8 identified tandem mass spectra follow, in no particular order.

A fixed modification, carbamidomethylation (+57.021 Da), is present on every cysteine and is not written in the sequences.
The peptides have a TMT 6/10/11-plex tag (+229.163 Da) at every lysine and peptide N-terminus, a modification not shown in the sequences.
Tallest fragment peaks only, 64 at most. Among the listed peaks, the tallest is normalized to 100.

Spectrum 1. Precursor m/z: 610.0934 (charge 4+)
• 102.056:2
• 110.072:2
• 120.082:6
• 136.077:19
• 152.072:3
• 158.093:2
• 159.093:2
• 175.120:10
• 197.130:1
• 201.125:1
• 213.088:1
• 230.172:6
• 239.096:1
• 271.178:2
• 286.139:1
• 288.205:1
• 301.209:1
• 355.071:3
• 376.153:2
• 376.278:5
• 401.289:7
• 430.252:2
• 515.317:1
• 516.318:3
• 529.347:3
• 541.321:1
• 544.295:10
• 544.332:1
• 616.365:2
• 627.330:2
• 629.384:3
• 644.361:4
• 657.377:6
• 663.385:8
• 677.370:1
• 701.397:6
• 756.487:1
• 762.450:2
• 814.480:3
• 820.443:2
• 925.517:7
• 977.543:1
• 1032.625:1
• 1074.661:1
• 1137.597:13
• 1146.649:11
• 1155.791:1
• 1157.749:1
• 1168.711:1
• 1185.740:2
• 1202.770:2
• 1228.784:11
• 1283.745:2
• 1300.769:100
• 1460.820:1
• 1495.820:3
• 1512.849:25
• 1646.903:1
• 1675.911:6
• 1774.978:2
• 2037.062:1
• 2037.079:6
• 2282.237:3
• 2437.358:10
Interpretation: REELAKDPDYVFDILR, 99%
Intensity explained: 72%
Bond coverage: 11 of 15
Protein match: Tryptophan--tRNA ligase (trpS, Q0KEA6)
Species: Cupriavidus necator
Measured neutral mass: 2436.344 Da
Peak assignments:
• 102.056:2 "immonium E"
• 110.072:2 "none"
• 120.082:6 "immonium F"
• 136.077:19 "immonium Y"
• 152.072:3 "none"
• 158.093:2 "y1-NH3+"
• 159.093:2 "none"
• 175.120:10 "y1+"
• 197.130:1 "none"
• 201.125:1 "none"
• 213.088:1 "internal DP"
• 230.172:6 "cleaved tag"
• 239.096:1 "none"
• 271.178:2 "y2-NH3+"
• 286.139:1 "none"
• 288.205:1 "y2+"
• 301.209:1 "none"
• 355.071:3 "none"
• 376.153:2 "internal PDY"
• 376.278:5 "none"
• 401.289:7 "y3+"
• 430.252:2 "none"
• 515.317:1 "b2+"
• 516.318:3 "y4+"
• 529.347:3 "none"
• 541.321:1 "none"
• 544.295:10 "none"
• 544.332:1 "internal AKD"
• 616.365:2 "a3+"
• 627.330:2 "b3-NH3+"
• 629.384:3 "none"
• 644.361:4 "b3+"
• 657.377:6 "none"
• 663.385:8 "y5+"
• 677.370:1 "none"
• 701.397:6 "none"
• 756.487:1 "none"
• 762.450:2 "y6+"
• 814.480:3 "none"
• 820.443:2 "none"
• 925.517:7 "y7+"
• 977.543:1 "none"
• 1032.625:1 "none"
• 1074.661:1 "none"
• 1137.597:13 "y9+"
• 1146.649:11 "none"
• 1155.791:1 "none"
• 1157.749:1 "a6+"
• 1168.711:1 "b6-NH3+"
• 1185.740:2 "b6+"
• 1202.770:2 "none"
• 1228.784:11 "none"
• 1283.745:2 "b7-NH3+"
• 1300.769:100 "b7+"
• 1460.820:1 "none"
• 1495.820:3 "b9-NH3+"
• 1512.849:25 "b9+"
• 1646.903:1 "none"
• 1675.911:6 "b10+"
• 1774.978:2 "b11+"
• 2037.062:1 "b13+"
• 2037.079:6 "none"
• 2282.237:3 "none"
• 2437.358:10 "p+"

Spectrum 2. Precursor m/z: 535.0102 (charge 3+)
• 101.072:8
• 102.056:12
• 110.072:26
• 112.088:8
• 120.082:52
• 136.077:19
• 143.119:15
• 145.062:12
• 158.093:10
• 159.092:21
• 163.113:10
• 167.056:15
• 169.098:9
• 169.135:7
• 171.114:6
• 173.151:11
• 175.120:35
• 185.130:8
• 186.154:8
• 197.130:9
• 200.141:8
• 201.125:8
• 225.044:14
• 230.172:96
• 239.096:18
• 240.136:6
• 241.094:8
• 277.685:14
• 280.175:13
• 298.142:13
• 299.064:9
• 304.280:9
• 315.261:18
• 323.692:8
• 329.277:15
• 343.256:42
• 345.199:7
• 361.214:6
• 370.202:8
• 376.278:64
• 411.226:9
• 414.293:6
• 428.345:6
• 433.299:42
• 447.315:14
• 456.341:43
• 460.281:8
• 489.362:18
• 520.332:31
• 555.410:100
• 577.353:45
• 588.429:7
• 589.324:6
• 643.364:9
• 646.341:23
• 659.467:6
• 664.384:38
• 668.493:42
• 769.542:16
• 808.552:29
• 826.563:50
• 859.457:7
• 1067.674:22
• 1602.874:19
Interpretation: LIVITGLSGSGK, 99%
Intensity explained: 56%
Bond coverage: 11 of 11
Protein match: UvrABC system protein A (uvrA1, Q0KEM1)
Species: Cupriavidus necator
Measured neutral mass: 1602.009 Da
Peak assignments:
• 101.072:8 "none"
• 102.056:12 "none"
• 110.072:26 "none"
• 112.088:8 "none"
• 120.082:52 "none"
• 136.077:19 "none"
• 143.119:15 "internal GL-CO"
• 145.062:12 "internal SG"
• 158.093:10 "none"
• 159.092:21 "none"
• 163.113:10 "none"
• 167.056:15 "none"
• 169.098:9 "none"
• 169.135:7 "none"
• 171.114:6 "internal GL"
• 173.151:11 "none"
• 175.120:35 "none"
• 185.130:8 "none"
• 186.154:8 "none"
• 197.130:9 "none"
• 200.141:8 "none"
• 201.125:8 "internal LS"
• 225.044:14 "none"
• 230.172:96 "cleaved tag"
• 239.096:18 "none"
• 240.136:6 "none"
• 241.094:8 "none"
• 277.685:14 "none"
• 280.175:13 "y4-H2O++"
• 298.142:13 "none"
• 299.064:9 "none"
• 304.280:9 "none"
• 315.261:18 "a1+"
• 323.692:8 "y5-H2O++"
• 329.277:15 "none"
• 343.256:42 "b1+"
• 345.199:7 "none"
• 361.214:6 "none"
• 370.202:8 "none"
• 376.278:64 "y1+"
• 411.226:9 "none"
• 414.293:6 "none"
• 428.345:6 "a2+"
• 433.299:42 "y2+"
• 447.315:14 "none"
• 456.341:43 "b2+"
• 460.281:8 "none"
• 489.362:18 "none"
• 520.332:31 "y3+"
• 555.410:100 "b3+"
• 577.353:45 "y4+"
• 588.429:7 "none"
• 589.324:6 "none"
• 643.364:9 "none"
• 646.341:23 "none"
• 659.467:6 "none"
• 664.384:38 "y5+"
• 668.493:42 "b4+"
• 769.542:16 "b5+"
• 808.552:29 "b6-H2O+"
• 826.563:50 "b6+"
• 859.457:7 "none"
• 1067.674:22 "none"
• 1602.874:19 "none"

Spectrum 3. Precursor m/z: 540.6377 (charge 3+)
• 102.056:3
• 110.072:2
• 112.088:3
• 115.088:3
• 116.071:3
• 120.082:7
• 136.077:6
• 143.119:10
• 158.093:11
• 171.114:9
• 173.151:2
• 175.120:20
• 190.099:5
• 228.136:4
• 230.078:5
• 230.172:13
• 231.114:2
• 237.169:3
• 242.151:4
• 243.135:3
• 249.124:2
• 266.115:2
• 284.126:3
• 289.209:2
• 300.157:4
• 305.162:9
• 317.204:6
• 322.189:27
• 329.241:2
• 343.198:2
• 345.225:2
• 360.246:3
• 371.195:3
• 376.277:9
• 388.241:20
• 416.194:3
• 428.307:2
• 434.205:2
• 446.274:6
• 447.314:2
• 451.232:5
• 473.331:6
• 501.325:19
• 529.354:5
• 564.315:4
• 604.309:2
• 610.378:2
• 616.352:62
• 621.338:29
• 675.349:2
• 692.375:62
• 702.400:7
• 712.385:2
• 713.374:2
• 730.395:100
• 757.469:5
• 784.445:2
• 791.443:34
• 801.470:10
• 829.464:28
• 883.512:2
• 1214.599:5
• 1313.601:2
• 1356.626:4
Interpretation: SALDNVVAGLEFR, 99%
Intensity explained: 86%
Bond coverage: 12 of 12
Protein match: ABC transporter ATP-binding protein (H16_A2382, Q0K944)
Species: Cupriavidus necator
Measured neutral mass: 1618.891 Da
Peak assignments:
• 102.056:3 "immonium E"
• 110.072:2 "none"
• 112.088:3 "immonium R-NH3"
• 115.088:3 "none"
• 116.071:3 "none"
• 120.082:7 "immonium F"
• 136.077:6 "none"
• 143.119:10 "internal VA-CO"
• 158.093:11 "y1-NH3+"
• 171.114:9 "internal VA"
• 173.151:2 "none"
• 175.120:20 "y1+"
• 190.099:5 "none"
• 228.136:4 "internal VAG"
• 230.078:5 "internal DN"
• 230.172:13 "cleaved tag"
• 231.114:2 "none"
• 237.169:3 "none"
• 242.151:4 "internal AGL"
• 243.135:3 "internal LE"
• 249.124:2 "none"
• 266.115:2 "none"
• 284.126:3 "none"
• 289.209:2 "a1+"
• 300.157:4 "internal ALD"
• 305.162:9 "y2-NH3+"
• 317.204:6 "b1+"
• 322.189:27 "y2+"
• 329.241:2 "none"
• 343.198:2 "none"
• 345.225:2 "none"
• 360.246:3 "a2+"
• 371.195:3 "internal AGLE"
• 376.277:9 "none"
• 388.241:20 "b2+"
• 416.194:3 "none"
• 428.307:2 "none"
• 434.205:2 "y3-NH3+"
• 446.274:6 "none"
• 447.314:2 "none"
• 451.232:5 "y3+"
• 473.331:6 "a3+"
• 501.325:19 "b3+"
• 529.354:5 "none"
• 564.315:4 "y4+"
• 604.309:2 "y5-NH3+"
• 610.378:2 "none"
• 616.352:62 "b4+"
• 621.338:29 "y5+"
• 675.349:2 "y6-NH3+"
• 692.375:62 "y6+"
• 702.400:7 "a5+"
• 712.385:2 "b5-H2O+"
• 713.374:2 "b5-NH3+"
• 730.395:100 "b5+"
• 757.469:5 "none"
• 784.445:2 "none"
• 791.443:34 "y7+"
• 801.470:10 "a6+"
• 829.464:28 "b6+"
• 883.512:2 "none"
• 1214.599:5 "none"
• 1313.601:2 "none"
• 1356.626:4 "none"

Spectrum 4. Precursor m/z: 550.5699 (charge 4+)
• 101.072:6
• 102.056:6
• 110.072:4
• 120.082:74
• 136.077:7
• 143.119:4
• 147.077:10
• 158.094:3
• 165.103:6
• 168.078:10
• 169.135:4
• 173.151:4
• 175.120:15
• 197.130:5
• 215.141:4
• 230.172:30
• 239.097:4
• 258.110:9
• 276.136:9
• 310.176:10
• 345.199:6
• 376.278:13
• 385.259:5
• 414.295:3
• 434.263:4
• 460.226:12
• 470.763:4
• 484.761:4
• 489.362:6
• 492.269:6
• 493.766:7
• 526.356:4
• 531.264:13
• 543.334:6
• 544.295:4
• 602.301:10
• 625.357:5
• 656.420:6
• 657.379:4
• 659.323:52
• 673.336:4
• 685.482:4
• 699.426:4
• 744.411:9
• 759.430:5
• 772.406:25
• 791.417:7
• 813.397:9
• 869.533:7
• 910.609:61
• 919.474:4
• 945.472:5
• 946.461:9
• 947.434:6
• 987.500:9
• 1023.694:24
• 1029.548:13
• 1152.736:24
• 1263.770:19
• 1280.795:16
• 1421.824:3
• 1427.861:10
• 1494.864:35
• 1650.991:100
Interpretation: DDAAGLFQELPAKPLR, 99%
Intensity explained: 68%
Bond coverage: 12 of 15
Protein match: Phosphoribosylformylglycinamidine synthase (purL, Q0KBH8)
Species: Cupriavidus necator
Measured neutral mass: 2198.250 Da
Peak assignments:
• 101.072:6 "immonium Q"
• 102.056:6 "immonium E"
• 110.072:4 "none"
• 120.082:74 "immonium F"
• 136.077:7 "none"
• 143.119:4 "none"
• 147.077:10 "none"
• 158.094:3 "y1-NH3+"
• 165.103:6 "none"
• 168.078:10 "none"
• 169.135:4 "none"
• 173.151:4 "none"
• 175.120:15 "y1+"
• 197.130:5 "none"
• 215.141:4 "none"
• 230.172:30 "cleaved tag"
• 239.097:4 "none"
• 258.110:9 "internal QE"
• 276.136:9 "internal FQ"
• 310.176:10 "none"
• 345.199:6 "b1+"
• 376.278:13 "none"
• 385.259:5 "y3+"
• 414.295:3 "none"
• 434.263:4 "none"
• 460.226:12 "b2+"
• 470.763:4 "none"
• 484.761:4 "none"
• 489.362:6 "none"
• 492.269:6 "none"
• 493.766:7 "none"
• 526.356:4 "internal PAK"
• 531.264:13 "b3+"
• 543.334:6 "none"
• 544.295:4 "none"
• 602.301:10 "b4+"
• 625.357:5 "none"
• 656.420:6 "none"
• 657.379:4 "none"
• 659.323:52 "b5+"
• 673.336:4 "none"
• 685.482:4 "none"
• 699.426:4 "none"
• 744.411:9 "a6+"
• 759.430:5 "none"
• 772.406:25 "b6+"
• 791.417:7 "none"
• 813.397:9 "none"
• 869.533:7 "none"
• 910.609:61 "y6+"
• 919.474:4 "b7+"
• 945.472:5 "none"
• 946.461:9 "none"
• 947.434:6 "none"
• 987.500:9 "none"
• 1023.694:24 "y7+"
• 1029.548:13 "none"
• 1152.736:24 "y8+"
• 1263.770:19 "y9-NH3+"
• 1280.795:16 "y9+"
• 1421.824:3 "none"
• 1427.861:10 "y10+"
• 1494.864:35 "none"
• 1650.991:100 "y13-H2O+"

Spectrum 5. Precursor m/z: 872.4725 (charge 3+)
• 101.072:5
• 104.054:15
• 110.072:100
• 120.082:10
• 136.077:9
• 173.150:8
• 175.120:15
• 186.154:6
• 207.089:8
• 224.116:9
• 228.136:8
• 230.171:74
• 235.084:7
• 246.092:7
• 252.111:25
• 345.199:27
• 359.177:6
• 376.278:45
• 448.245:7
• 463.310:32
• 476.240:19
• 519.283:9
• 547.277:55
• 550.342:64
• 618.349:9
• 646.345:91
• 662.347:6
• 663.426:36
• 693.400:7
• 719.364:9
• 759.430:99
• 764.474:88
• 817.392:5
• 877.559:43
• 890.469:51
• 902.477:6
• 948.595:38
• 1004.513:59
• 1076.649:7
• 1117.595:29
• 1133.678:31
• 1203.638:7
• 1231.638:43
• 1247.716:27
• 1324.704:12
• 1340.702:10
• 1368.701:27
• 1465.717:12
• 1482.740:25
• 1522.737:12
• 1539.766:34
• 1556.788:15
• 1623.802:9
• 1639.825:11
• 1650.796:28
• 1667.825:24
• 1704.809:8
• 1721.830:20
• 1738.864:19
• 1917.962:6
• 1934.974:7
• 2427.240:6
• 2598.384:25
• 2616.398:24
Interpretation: DMAVLMNLNHNGQAITLSSK, 99%
Intensity explained: 87%
Bond coverage: 19 of 19
Protein match: ABC-type transporter, periplasmic component: NitT family (H16_A0359, Q0KER1)
Species: Cupriavidus necator
Measured neutral mass: 2614.396 Da
Peak assignments:
• 101.072:5 "immonium Q"
• 104.054:15 "immonium M"
• 110.072:100 "immonium H"
• 120.082:10 "none"
• 136.077:9 "none"
• 173.150:8 "none"
• 175.120:15 "none"
• 186.154:6 "none"
• 207.089:8 "none"
• 224.116:9 "internal NH-CO"
• 228.136:8 "internal NL"
• 230.171:74 "cleaved tag"
• 235.084:7 "none"
• 246.092:7 "internal MN"
• 252.111:25 "internal NH"
• 345.199:27 "b1+"
• 359.177:6 "internal LMN"
• 376.278:45 "y1+"
• 448.245:7 "a2+"
• 463.310:32 "y2+"
• 476.240:19 "b2+"
• 519.283:9 "a3+"
• 547.277:55 "b3+"
• 550.342:64 "y3+"
• 618.349:9 "a4+"
• 646.345:91 "b4+"
• 662.347:6 "none"
• 663.426:36 "y4+"
• 693.400:7 "none"
• 719.364:9 "none"
• 759.430:99 "b5+"
• 764.474:88 "y5+"
• 817.392:5 "none"
• 877.559:43 "y6+"
• 890.469:51 "b6+"
• 902.477:6 "none"
• 948.595:38 "y7+"
• 1004.513:59 "b7+"
• 1076.649:7 "y8+"
• 1117.595:29 "b8+"
• 1133.678:31 "y9+"
• 1203.638:7 "a9+"
• 1231.638:43 "b9+"
• 1247.716:27 "y10+"
• 1324.704:12 "none"
• 1340.702:10 "a10+"
• 1368.701:27 "b10+"
• 1465.717:12 "b11-NH3+"
• 1482.740:25 "b11+"
• 1522.737:12 "b12-NH3+"
• 1539.766:34 "b12+"
• 1556.788:15 "none"
• 1623.802:9 "none"
• 1639.825:11 "a13+"
• 1650.796:28 "b13-NH3+"
• 1667.825:24 "b13+"
• 1704.809:8 "none"
• 1721.830:20 "b14-NH3+"
• 1738.864:19 "b14+"
• 1917.962:6 "none"
• 1934.974:7 "b16-H2O+"
• 2427.240:6 "none"
• 2598.384:25 "none"
• 2616.398:24 "none"

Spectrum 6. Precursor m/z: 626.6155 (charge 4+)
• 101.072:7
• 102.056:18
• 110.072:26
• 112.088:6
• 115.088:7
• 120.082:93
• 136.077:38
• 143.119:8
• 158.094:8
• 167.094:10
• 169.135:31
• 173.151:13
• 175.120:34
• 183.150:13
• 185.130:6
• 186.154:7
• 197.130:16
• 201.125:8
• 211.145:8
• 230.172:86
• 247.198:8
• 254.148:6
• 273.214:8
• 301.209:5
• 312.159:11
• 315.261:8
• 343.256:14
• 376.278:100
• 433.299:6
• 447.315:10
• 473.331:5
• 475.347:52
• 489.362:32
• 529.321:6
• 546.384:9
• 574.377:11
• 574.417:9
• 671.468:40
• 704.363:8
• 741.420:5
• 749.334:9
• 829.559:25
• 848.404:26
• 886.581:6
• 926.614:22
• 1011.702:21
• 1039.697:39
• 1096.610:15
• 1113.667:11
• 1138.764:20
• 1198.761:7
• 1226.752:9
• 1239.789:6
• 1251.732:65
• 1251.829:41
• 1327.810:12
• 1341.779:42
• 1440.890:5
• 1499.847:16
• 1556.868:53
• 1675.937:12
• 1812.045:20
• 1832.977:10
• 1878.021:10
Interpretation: IGERPFIAIDTGGFEPVVK, 99%
Intensity explained: 45%
Bond coverage: 11 of 18
Protein match: GTPase Der (der, Q0K966)
Species: Cupriavidus necator
Measured neutral mass: 2502.433 Da
Peak assignments:
• 101.072:7 "none"
• 102.056:18 "immonium E"
• 110.072:26 "none"
• 112.088:6 "immonium R-NH3"
• 115.088:7 "none"
• 120.082:93 "immonium F"
• 136.077:38 "none"
• 143.119:8 "none"
• 158.094:8 "none"
• 167.094:10 "none"
• 169.135:31 "none"
• 173.151:13 "none"
• 175.120:34 "none"
• 183.150:13 "none"
• 185.130:6 "none"
• 186.154:7 "none"
• 197.130:16 "none"
• 201.125:8 "none"
• 211.145:8 "none"
• 230.172:86 "cleaved tag"
• 247.198:8 "none"
• 254.148:6 "none"
• 273.214:8 "none"
• 301.209:5 "none"
• 312.159:11 "none"
• 315.261:8 "a1+"
• 343.256:14 "b1+"
• 376.278:100 "y1+"
• 433.299:6 "none"
• 447.315:10 "none"
• 473.331:5 "none"
• 475.347:52 "y2+"
• 489.362:32 "none"
• 529.321:6 "b3+"
• 546.384:9 "none"
• 574.377:11 "none"
• 574.417:9 "y3+"
• 671.468:40 "y4+"
• 704.363:8 "none"
• 741.420:5 "b12-H2O++"
• 749.334:9 "none"
• 829.559:25 "none"
• 848.404:26 "none"
• 886.581:6 "none"
• 926.614:22 "none"
• 1011.702:21 "none"
• 1039.697:39 "none"
• 1096.610:15 "none"
• 1113.667:11 "b8+"
• 1138.764:20 "none"
• 1198.761:7 "a9+"
• 1226.752:9 "b9+"
• 1239.789:6 "none"
• 1251.732:65 "none"
• 1251.829:41 "none"
• 1327.810:12 "none"
• 1341.779:42 "b10+"
• 1440.890:5 "none"
• 1499.847:16 "b12+"
• 1556.868:53 "b13+"
• 1675.937:12 "none"
• 1812.045:20 "none"
• 1832.977:10 "b15+"
• 1878.021:10 "none"

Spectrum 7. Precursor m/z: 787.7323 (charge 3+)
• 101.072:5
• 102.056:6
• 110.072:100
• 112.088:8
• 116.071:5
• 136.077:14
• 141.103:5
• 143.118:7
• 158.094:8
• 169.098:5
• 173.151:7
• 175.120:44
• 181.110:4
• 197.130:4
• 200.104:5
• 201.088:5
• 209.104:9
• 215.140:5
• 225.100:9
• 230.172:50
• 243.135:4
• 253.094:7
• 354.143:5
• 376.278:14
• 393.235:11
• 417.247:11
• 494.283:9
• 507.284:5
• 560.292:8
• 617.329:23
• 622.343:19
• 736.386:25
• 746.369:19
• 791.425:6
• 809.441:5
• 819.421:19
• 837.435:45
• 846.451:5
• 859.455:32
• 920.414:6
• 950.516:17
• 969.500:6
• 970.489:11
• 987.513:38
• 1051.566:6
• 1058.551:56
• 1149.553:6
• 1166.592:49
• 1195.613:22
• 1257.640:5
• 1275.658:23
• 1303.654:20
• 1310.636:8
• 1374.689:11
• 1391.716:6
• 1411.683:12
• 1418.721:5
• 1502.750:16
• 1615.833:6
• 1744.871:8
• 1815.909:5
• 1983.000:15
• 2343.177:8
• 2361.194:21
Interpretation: YTQNTLTDHAQLEAELER, 99%
Intensity explained: 88%
Bond coverage: 16 of 17
Protein match: IclR family transcriptional regulator (H16_B1889, Q0K003)
Species: Cupriavidus necator
Measured neutral mass: 2360.175 Da
Peak assignments:
• 101.072:5 "immonium Q"
• 102.056:6 "immonium E"
• 110.072:100 "immonium H"
• 112.088:8 "immonium R-NH3"
• 116.071:5 "none"
• 136.077:14 "immonium Y"
• 141.103:5 "none"
• 143.118:7 "none"
• 158.094:8 "y1-NH3+"
• 169.098:5 "none"
• 173.151:7 "none"
• 175.120:44 "y1+"
• 181.110:4 "internal HA-CO"
• 197.130:4 "internal TL-H2O"
• 200.104:5 "internal AQ"
• 201.088:5 "internal EA"
• 209.104:9 "internal HA"
• 215.140:5 "internal TL"
• 225.100:9 "internal DH-CO"
• 230.172:50 "cleaved tag"
• 243.135:4 "internal LE"
• 253.094:7 "internal DH"
• 354.143:5 "internal TDH"
• 376.278:14 "none"
• 393.235:11 "b1+"
• 417.247:11 "y3+"
• 494.283:9 "b2+"
• 507.284:5 "none"
• 560.292:8 "none"
• 617.329:23 "y5+"
• 622.343:19 "b3+"
• 736.386:25 "b4+"
• 746.369:19 "y6+"
• 791.425:6 "none"
• 809.441:5 "a5+"
• 819.421:19 "b5-H2O+"
• 837.435:45 "b5+"
• 846.451:5 "none"
• 859.455:32 "y7+"
• 920.414:6 "none"
• 950.516:17 "b6+"
• 969.500:6 "y8-H2O+"
• 970.489:11 "y8-NH3+"
• 987.513:38 "y8+"
• 1051.566:6 "b7+"
• 1058.551:56 "y9+"
• 1149.553:6 "none"
• 1166.592:49 "b8+"
• 1195.613:22 "y10+"
• 1257.640:5 "none"
• 1275.658:23 "a9+"
• 1303.654:20 "b9+"
• 1310.636:8 "y11+"
• 1374.689:11 "b10+"
• 1391.716:6 "none"
• 1411.683:12 "y12+"
• 1418.721:5 "none"
• 1502.750:16 "b11+"
• 1615.833:6 "b12+"
• 1744.871:8 "b13+"
• 1815.909:5 "b14+"
• 1983.000:15 "none"
• 2343.177:8 "none"
• 2361.194:21 "p+"

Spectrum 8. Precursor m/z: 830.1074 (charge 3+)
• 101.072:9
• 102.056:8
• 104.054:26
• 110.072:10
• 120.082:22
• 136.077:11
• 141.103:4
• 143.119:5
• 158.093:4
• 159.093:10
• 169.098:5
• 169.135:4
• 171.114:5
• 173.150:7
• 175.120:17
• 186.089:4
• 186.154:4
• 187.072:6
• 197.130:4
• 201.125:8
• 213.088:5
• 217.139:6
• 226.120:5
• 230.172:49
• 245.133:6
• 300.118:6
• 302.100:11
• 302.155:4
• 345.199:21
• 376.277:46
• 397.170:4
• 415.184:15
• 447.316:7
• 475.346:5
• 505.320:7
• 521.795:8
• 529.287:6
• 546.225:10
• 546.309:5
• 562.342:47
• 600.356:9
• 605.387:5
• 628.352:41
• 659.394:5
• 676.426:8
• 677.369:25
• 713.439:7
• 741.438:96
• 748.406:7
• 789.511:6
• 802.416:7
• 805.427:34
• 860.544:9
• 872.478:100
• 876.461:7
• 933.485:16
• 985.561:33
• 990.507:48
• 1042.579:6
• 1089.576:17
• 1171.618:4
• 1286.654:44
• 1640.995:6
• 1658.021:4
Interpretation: DPSVIMLGEDIVGGAGADGEK, 99%
Intensity explained: 77%
Bond coverage: 19 of 20
Protein match: Acetoin:2,6-dichlorophenolindophenol oxidoreductase subunit beta (acoB, P27746)
Species: Cupriavidus necator
Measured neutral mass: 2487.300 Da
Peak assignments:
• 101.072:9 "none"
• 102.056:8 "immonium E"
• 104.054:26 "immonium M"
• 110.072:10 "none"
• 120.082:22 "none"
• 136.077:11 "none"
• 141.103:4 "none"
• 143.119:5 "internal LG-CO"
• 158.093:4 "none"
• 159.093:10 "none"
• 169.098:5 "none"
• 169.135:4 "none"
• 171.114:5 "internal LG"
• 173.150:7 "none"
• 175.120:17 "none"
• 186.089:4 "internal GGA"
• 186.154:4 "none"
• 187.072:6 "internal GE"
• 197.130:4 "none"
• 201.125:8 "none"
• 213.088:5 "none"
• 217.139:6 "internal IM-CO"
• 226.120:5 "none"
• 230.172:49 "cleaved tag"
• 245.133:6 "internal IM"
• 300.118:6 "none"
• 302.100:11 "internal GED"
• 302.155:4 "internal MLG"
• 345.199:21 "b1+"
• 376.277:46 "y1+"
• 397.170:4 "none"
• 415.184:15 "internal LGED"
• 447.316:7 "none"
• 475.346:5 "none"
• 505.320:7 "y2+"
• 521.795:8 "none"
• 529.287:6 "b3+"
• 546.225:10 "none"
• 546.309:5 "none"
• 562.342:47 "y3+"
• 600.356:9 "a4+"
• 605.387:5 "none"
• 628.352:41 "b4+"
• 659.394:5 "none"
• 676.426:8 "none"
• 677.369:25 "y4+"
• 713.439:7 "a5+"
• 741.438:96 "b5+"
• 748.406:7 "y5+"
• 789.511:6 "none"
• 802.416:7 "none"
• 805.427:34 "y6+"
• 860.544:9 "none"
• 872.478:100 "b6+"
• 876.461:7 "y7+"
• 933.485:16 "y8+"
• 985.561:33 "b7+"
• 990.507:48 "y9+"
• 1042.579:6 "b8+"
• 1089.576:17 "y10+"
• 1171.618:4 "b9+"
• 1286.654:44 "b10+"
• 1640.995:6 "none"
• 1658.021:4 "none"

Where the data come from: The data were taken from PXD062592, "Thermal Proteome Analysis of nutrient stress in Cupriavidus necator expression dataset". This one is from Cupriavidus necator H16. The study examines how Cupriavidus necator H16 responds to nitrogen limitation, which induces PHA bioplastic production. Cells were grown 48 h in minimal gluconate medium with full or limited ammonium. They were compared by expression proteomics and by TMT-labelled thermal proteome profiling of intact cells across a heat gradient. The proteins were cleaved with trypsin. Instrument used: Q Exactive. Where isotope peaks gave a fragment's charge, it was converted to its singly charged m/z.